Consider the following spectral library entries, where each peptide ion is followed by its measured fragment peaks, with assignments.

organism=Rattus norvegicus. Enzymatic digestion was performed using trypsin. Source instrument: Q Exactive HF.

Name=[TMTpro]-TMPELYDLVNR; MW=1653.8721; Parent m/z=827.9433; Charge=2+
Ion m/z, intensity, assignment
110.071, 3.6, 
120.081, 8.0, 
136.076, 5.5, immonium Y
156.077, 1.1, 
175.119, 4.2, y1
230.170, 3.5, 
231.162, 1.9, 
233.180, 1.7, 
272.136, 1.7, y2-NH3
305.215, 3.5, intact tag
323.225, 3.1, 
328.114, 1.9, 
346.125, 1.2, 
348.257, 1.3, 
362.237, 1.1, 
388.289, 2.0, 
406.262, 5.0, b1
419.294, 1.2, 
451.320, 8.8, 
461.316, 10.6, 
501.315, 13.8, y4
509.308, 1.0, a2
537.303, 5.5, b2
547.371, 1.4, 
548.373, 41.3, 
601.411, 17.2, 
616.341, 1.2, y5
618.278, 1.5, 
621.317, 2.8, 
627.390, 4.2, 
647.442, 4.8, 
696.390, 1.1, 
709.363, 6.0, 
722.365, 1.9, 
730.479, 2.4, 
746.464, 1.5, 
763.399, 4.9, b4
774.459, 10.8, 
779.403, 1.3, y6
791.388, 1.5, 
809.397, 1.2, 
810.506, 1.7, 
819.439, 1.8, 
856.431, 14.6, 
876.483, 4.0, b5
892.490, 1.7, y7
893.493, 2.1, 
911.554, 1.0, 
915.468, 1.6, 
923.439, 2.4, 
925.453, 15.6, 
943.464, 6.6, 
968.494, 1.2, 
996.491, 8.3, 
1014.501, 5.5, 
1039.547, 1.0, b6
1118.586, 9.9, y9
1127.586, 3.3, 
1154.572, 6.7, b7
1207.757, 1.5, 
1210.624, 2.6, 
1228.633, 1.0, 
1249.627, 4.3, y10
1267.659, 1.4, b8
1306.824, 2.2, 
1309.692, 1.0, 
1350.674, 1.7, 
1360.814, 1.1, 
1419.911, 1.7, 
1422.707, 1.2, 
1425.719, 2.3, 
1476.721, 3.1, 
1481.740, 4.8, 
1489.859, 1.6, 
1494.746, 23.7, 
1498.759, 35.6, 
1523.747, 3.7, 
1618.897, 2.0, 
1638.857, 1.8, 
1654.880, 100.0, parent
1747.944, 2.4, 
1911.008, 1.4, 
2026.029, 1.1, 
2141.059, 1.6, 
//
Confidence: 0.99

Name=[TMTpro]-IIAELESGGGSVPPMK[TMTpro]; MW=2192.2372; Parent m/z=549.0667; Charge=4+
Ion m/z, intensity, assignment
115.050, 1.0, int(GG)
120.081, 1.4, 
141.102, 1.2, 
145.061, 2.2, int(SG)
153.102, 1.8, 
181.061, 1.1, 
184.072, 1.9, int(SGG-H2O)
195.113, 1.4, int(PP)
197.128, 1.6, int(VP)
199.071, 1.6, 
201.087, 3.0, int(AE)
201.106, 2.9, int(PM-CO)
202.082, 2.3, int(SGG)
215.139, 1.5, int(EL-CO)
229.101, 1.3, int(PM)
230.170, 2.0, 
241.093, 3.4, 
243.134, 3.8, int(EL)
254.077, 1.4, 
259.104, 3.1, int(SGGG)
305.215, 3.9, intact tag
310.114, 1.7, 
311.099, 1.8, 
313.114, 1.6, 
313.150, 1.2, 
328.125, 3.4, 
339.709, 1.2, 
344.164, 1.4, 
346.136, 1.6, 
370.136, 1.2, 
388.235, 3.5, 
388.288, 2.1, 
390.304, 4.0, a1
399.199, 1.5, 
409.183, 1.1, 
418.299, 15.6, b1
427.193, 2.7, 
439.157, 2.3, 
450.317, 1.6, 
451.320, 20.9, y1
457.168, 1.8, 
530.378, 1.1, 
531.383, 20.9, b2
556.236, 1.0, 
581.358, 1.1, 
582.360, 20.0, y2
601.417, 1.5, 
602.420, 28.5, b3
616.330, 2.4, 
619.341, 2.1, 
621.346, 2.5, 
678.411, 2.3, 
679.413, 66.4, y3
703.468, 4.8, a4
730.460, 4.6, 
731.462, 86.9, b4
775.464, 2.0, 
776.466, 100.0, y4
798.540, 1.3, 
816.551, 1.9, a5
826.536, 1.6, b5-H2O
843.543, 1.1, 
844.546, 26.1, b5
945.595, 1.0, a6
973.589, 13.1, b6
1042.612, 2.0, b7-H2O
1060.622, 2.2, b7
1099.633, 2.3, b8-H2O
1156.653, 1.6, b9-H2O
1174.664, 1.7, b9
1213.676, 1.1, b10-H2O
1282.696, 3.2, 
1300.708, 3.5, b11-H2O
//
Confidence: 0.99

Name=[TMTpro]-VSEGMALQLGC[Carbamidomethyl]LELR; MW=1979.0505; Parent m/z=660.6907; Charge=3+
Ion m/z, intensity, assignment
157.134, 6.3, int(AL-CO)
158.092, 2.5, y1-NH3
175.119, 13.2, y1
185.128, 3.4, int(AL)
196.144, 1.3, 
197.128, 2.5, 
214.155, 2.8, int(LQ-CO)
218.059, 3.8, int(GC[Carbamidomethyl])
225.123, 2.6, int(LE-H2O)
230.170, 1.1, 
240.134, 2.1, 
242.150, 9.1, int(LQ)
243.134, 2.2, int(LE)
246.127, 1.3, 
271.176, 2.8, y2-NH3
288.203, 16.6, y2
299.172, 1.6, int(QLG)
305.214, 1.7, intact tag
313.187, 1.9, int(ALQ)
331.144, 5.0, int(LGC[Carbamidomethyl])
351.167, 1.2, 
376.288, 3.0, a1
382.209, 1.4, 
403.165, 1.7, int(C[Carbamidomethyl]LE)
404.283, 15.1, b1
417.246, 5.6, y3
442.175, 2.2, 
460.186, 2.7, int(GC[Carbamidomethyl]LE)
473.304, 2.8, b2-H2O
491.315, 5.0, b2
530.330, 7.6, y4
555.260, 1.2, 
573.269, 1.6, 
592.362, 1.2, a3
602.347, 4.6, b3-H2O
620.357, 10.5, b3
656.373, 2.0, 
673.334, 1.2, y5-NH3
676.377, 1.9, 
677.379, 96.0, b4
690.360, 13.1, y5
730.355, 3.2, y6-NH3
747.382, 100.0, y6
780.424, 14.3, a5
790.408, 2.5, b5-H2O
803.459, 1.5, 
807.419, 1.6, 
808.419, 73.5, b5
831.455, 1.4, 
843.439, 1.9, y7-NH3
851.461, 6.8, a6
860.465, 64.9, y7
861.445, 1.5, b6-H2O
878.455, 1.9, 
879.456, 100.0, b6
953.484, 1.2, 
964.548, 2.3, a7
970.513, 8.7, y8-H2O
971.498, 20.4, y8-NH3
988.524, 44.6, y8
992.541, 19.3, b7
1009.567, 1.2, 
1066.571, 3.7, 
1101.609, 14.3, y9
1120.600, 4.8, b8
1155.617, 1.3, y10-NH3
1172.645, 5.9, y10
1233.683, 1.6, b9
//
Confidence: 0.99

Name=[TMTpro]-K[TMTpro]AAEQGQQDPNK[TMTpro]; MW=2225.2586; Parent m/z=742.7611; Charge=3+
Ion m/z, intensity, assignment
110.071, 2.2, 
138.055, 1.9, 
141.102, 2.5, 
169.097, 2.5, 
175.119, 3.7, 
179.170, 1.3, 
186.088, 1.6, int(QG)
212.104, 1.3, int(PN)
227.344, 1.7, 
230.170, 12.0, 
232.177, 1.5, 
233.180, 5.4, 
297.119, 1.7, 
299.062, 3.2, 
301.059, 1.9, 
305.215, 8.1, intact tag
323.226, 5.1, 
331.711, 4.0, y3++
359.028, 1.3, 
361.025, 1.3, 
388.289, 5.7, 
426.301, 1.8, 
433.253, 3.4, 
451.320, 15.8, y1
490.823, 2.2, 
501.280, 2.4, 
502.280, 4.1, 
505.291, 2.8, 
507.298, 3.0, 
508.297, 3.2, 
513.313, 2.2, 
548.337, 1.7, y2-NH3
565.364, 10.7, y2
577.378, 1.8, 
581.393, 1.4, 
582.397, 3.1, 
610.367, 5.1, 
644.405, 1.5, y3-H2O
645.390, 2.3, y3-NH3
662.417, 100.0, y3
707.421, 5.0, 
708.422, 15.1, 
711.922, 1.7, 
719.453, 1.3, 
724.474, 1.3, 
731.411, 1.6, 
737.517, 12.6, b1
777.443, 16.5, y4
808.554, 7.9, b2
848.497, 4.0, 
853.516, 1.5, 
879.592, 8.3, b3
888.477, 5.0, b11++
905.501, 6.6, y5
962.034, 1.8, 
976.558, 1.7, 
980.456, 1.5, 
982.574, 1.4, 
1008.634, 15.1, b4
1016.535, 1.4, y6-NH3
1038.588, 1.3, 
1050.592, 1.6, 
1090.582, 5.3, y7
1108.698, 4.6, a5
1136.692, 17.0, b5
1167.653, 5.7, 
1193.716, 10.6, b6
1201.620, 2.0, y8-NH3
1210.742, 4.7, 
1293.709, 3.2, 
1293.776, 9.4, a7
1321.772, 21.8, b7
1324.739, 1.5, 
1328.742, 1.4, 
1338.799, 4.9, 
1391.719, 1.6, 
1393.717, 1.9, 
1404.721, 14.7, 
1409.739, 33.8, 
1418.721, 2.9, y10
1449.832, 10.7, b8
1489.760, 3.8, y11
1546.844, 4.9, b9-H2O
1548.833, 6.4, 
1564.858, 68.5, b9
1841.977, 1.6, 
1888.978, 3.1, 
1904.986, 1.4, 
1905.999, 5.6, 
1913.014, 3.1, 
1916.028, 9.9, 
1919.025, 2.3, 
1960.886, 2.8, 
2048.106, 8.0, 
2053.126, 17.8, 
2057.950, 4.3, 
2066.132, 33.5, 
2070.145, 51.3, 
2209.241, 17.4, 
2226.270, 69.4, parent
//
Confidence: 0.99

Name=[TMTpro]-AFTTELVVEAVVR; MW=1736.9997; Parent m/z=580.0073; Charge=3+
Ion m/z, intensity, assignment
110.071, 8.4, 
120.081, 35.6, immonium F
136.076, 41.1, 
143.118, 3.2, 
159.092, 17.6, 
167.081, 3.7, 
170.060, 5.0, 
171.113, 9.0, 
171.149, 3.1, 
175.119, 13.4, y1
181.097, 15.3, 
187.144, 5.4, 
197.128, 4.0, 
199.108, 9.4, 
201.123, 3.4, 
213.087, 4.7, 
215.139, 17.7, 
229.118, 4.3, 
230.170, 15.2, 
231.098, 3.0, 
233.180, 5.6, 
257.161, 3.6, y2-NH3
282.144, 4.0, int(VEA-H2O)
285.087, 7.9, 
294.182, 8.3, 
300.156, 5.0, int(VEA)
302.113, 4.6, 
305.215, 16.1, intact tag
312.192, 3.7, 
316.187, 2.9, 
323.225, 9.8, 
348.257, 11.3, a1
376.252, 11.7, b1
388.288, 5.3, 
404.281, 3.3, 
413.239, 8.1, 
418.298, 6.9, 
433.273, 18.6, 
440.283, 3.4, 
444.293, 12.5, y4
451.320, 35.6, 
452.284, 5.7, 
473.304, 4.3, 
516.311, 4.4, 
523.320, 14.6, b2
532.342, 5.9, 
562.351, 33.3, 
563.178, 3.3, 
565.368, 7.7, 
566.345, 4.0, 
573.335, 25.3, y5
576.368, 4.6, 
592.342, 6.7, 
606.342, 14.3, 
624.369, 8.8, b3
637.364, 6.9, 
647.369, 100.0, 
660.386, 4.1, 
673.408, 5.9, 
685.385, 4.3, 
689.394, 11.7, 
707.405, 17.2, b4-H2O
712.437, 4.1, 
718.442, 9.4, 
721.385, 5.5, 
722.387, 8.3, 
725.416, 10.0, b4
735.359, 7.5, 
746.437, 66.5, 
750.451, 7.1, 
771.472, 31.6, y7
786.432, 8.4, 
790.405, 4.6, 
791.409, 8.9, 
804.443, 7.2, 
818.498, 3.7, 
821.488, 9.6, 
826.463, 3.4, a5
836.446, 7.4, b5-H2O
848.441, 4.0, 
852.493, 5.9, 
854.460, 41.9, b5
870.505, 4.7, 
881.414, 4.4, 
882.417, 12.7, 
884.555, 11.8, y8
886.528, 8.4, 
926.527, 11.0, 
934.573, 3.1, 
944.538, 8.5, 
967.545, 15.0, b6
1005.602, 6.1, 
1013.598, 3.7, y9
1033.596, 22.2, 
1215.739, 4.4, 
1243.735, 15.8, 
1342.799, 41.0, 
1360.770, 5.4, 
1425.845, 4.5, 
1471.857, 4.2, 
//
Confidence: 0.99